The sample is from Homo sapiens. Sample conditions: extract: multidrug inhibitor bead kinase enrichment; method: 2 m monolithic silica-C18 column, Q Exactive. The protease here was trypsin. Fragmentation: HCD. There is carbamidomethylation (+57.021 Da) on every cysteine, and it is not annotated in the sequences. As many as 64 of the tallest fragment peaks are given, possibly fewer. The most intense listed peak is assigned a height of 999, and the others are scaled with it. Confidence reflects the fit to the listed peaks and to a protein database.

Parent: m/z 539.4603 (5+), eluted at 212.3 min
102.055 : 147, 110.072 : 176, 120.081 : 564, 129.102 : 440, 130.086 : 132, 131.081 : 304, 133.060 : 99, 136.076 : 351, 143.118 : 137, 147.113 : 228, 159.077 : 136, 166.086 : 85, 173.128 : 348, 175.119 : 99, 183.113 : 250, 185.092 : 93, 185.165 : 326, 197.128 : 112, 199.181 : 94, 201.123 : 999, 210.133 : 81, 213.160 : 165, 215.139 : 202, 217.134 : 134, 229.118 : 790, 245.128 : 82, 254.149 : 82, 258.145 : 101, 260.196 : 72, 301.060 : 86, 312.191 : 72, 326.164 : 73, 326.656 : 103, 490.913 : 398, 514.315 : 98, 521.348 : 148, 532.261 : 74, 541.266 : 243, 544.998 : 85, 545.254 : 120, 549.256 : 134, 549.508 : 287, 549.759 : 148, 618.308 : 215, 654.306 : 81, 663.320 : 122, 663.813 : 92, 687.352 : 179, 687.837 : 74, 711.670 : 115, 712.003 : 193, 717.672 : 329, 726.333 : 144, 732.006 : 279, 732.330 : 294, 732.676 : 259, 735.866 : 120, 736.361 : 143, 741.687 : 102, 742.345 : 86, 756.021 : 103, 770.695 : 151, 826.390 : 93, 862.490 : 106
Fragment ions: 147.113 -> y1; 541.266 -> y4; 545.254 -> y9 2+; 663.320 -> y11 2+; 732.006 -> y18 3+; 229.118 -> b2; 129.102 -> y1-H2O; 130.086 -> y1-NH3; 258.145 -> y2-NH3; 326.164 -> y5-H2O 2+; 326.656 -> y5-NH3 2+; 654.306 -> y11-H2O 2+; 201.123 -> a2; 102.055 -> immonium E; 110.072 -> immonium H; 120.081 -> immonium F
Rank 1: VEISAPSN[Deamidated]FEHRVHTGFDQHEQK
Assignment confidence: moderate, 75%
Could also be: VEISAPSNFEHRVHTGFDQ[Deamidated]HEQK - very low, 10%; other - very low, 15%
From protein: Serine/threonine-protein kinase PAK 4 (PAK4, O96013); Position in protein: 9-31; Taxon: Homo sapiens